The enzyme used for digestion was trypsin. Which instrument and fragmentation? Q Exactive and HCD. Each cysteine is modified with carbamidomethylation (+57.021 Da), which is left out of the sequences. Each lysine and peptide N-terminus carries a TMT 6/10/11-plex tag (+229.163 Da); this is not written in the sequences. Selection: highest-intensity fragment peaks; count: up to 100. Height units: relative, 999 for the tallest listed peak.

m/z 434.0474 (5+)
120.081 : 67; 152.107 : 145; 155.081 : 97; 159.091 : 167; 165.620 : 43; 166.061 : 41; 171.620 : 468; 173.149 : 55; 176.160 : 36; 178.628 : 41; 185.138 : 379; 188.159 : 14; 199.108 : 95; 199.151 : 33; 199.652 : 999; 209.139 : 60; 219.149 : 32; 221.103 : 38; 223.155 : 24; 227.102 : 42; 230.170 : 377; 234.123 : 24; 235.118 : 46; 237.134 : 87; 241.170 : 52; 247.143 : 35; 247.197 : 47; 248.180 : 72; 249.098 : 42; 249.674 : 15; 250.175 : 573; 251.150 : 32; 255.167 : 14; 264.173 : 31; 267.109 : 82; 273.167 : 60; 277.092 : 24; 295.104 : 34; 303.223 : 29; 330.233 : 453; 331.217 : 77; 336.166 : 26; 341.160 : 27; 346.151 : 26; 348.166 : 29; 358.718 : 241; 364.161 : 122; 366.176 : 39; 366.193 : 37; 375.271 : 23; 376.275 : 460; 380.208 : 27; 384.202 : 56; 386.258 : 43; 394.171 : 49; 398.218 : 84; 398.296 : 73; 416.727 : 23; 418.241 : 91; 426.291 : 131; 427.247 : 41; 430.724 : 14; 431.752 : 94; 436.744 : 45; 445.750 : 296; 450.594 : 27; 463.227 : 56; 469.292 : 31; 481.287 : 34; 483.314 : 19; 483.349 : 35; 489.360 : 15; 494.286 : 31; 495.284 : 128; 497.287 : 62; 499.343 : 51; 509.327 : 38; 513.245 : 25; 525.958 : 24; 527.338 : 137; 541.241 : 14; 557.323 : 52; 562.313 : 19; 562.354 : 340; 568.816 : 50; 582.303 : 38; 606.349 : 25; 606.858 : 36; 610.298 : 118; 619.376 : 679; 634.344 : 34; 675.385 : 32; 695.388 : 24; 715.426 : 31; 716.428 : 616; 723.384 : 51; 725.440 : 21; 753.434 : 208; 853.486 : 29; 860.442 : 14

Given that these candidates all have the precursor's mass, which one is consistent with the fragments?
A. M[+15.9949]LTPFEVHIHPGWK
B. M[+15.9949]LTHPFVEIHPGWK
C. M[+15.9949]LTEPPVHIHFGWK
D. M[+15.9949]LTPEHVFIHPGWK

M[+15.9949]LTPEHVFIHPGWK, listed as D. How many b and y ions match? 8 for A, 8 for B, 7 for C and 12 for D.

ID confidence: 0.90
Ions assigned: [(619.376, "y3"), (716.428, "y4"), (376.275, "y1"), (230.170, "cleaved tag"), (562.354, "y2"), (358.718, "y4++"), (753.434, "b5-CH4SO"), (159.091, "W immonium"), (527.338, "b3-CH4SO"), (426.291, "b2-CH4SO"), (364.161, "int. PEH"), (610.298, "int. PEHVF"), (398.218, "int. FIH"), (120.081, "F immonium"), (497.287, "int. HVFI"), (273.167, "y2-NH3++"), (384.202, "int. HVF"), (463.227, "int. PEHV"), (557.323, "y7++"), (723.384, "int. PEHVFI"), (427.247, "y5++"), (366.176, "int. EHV"), (606.858, "y8++"), (675.385, "y9++"), (348.166, "int. EHV-H2O"), (853.486, "y5"), (341.160, "int. PGW"), (450.594, "y9+++"), (346.151, "int. PEH-H2O"), (513.245, "int. EHVF"), (525.958, "y11+++")]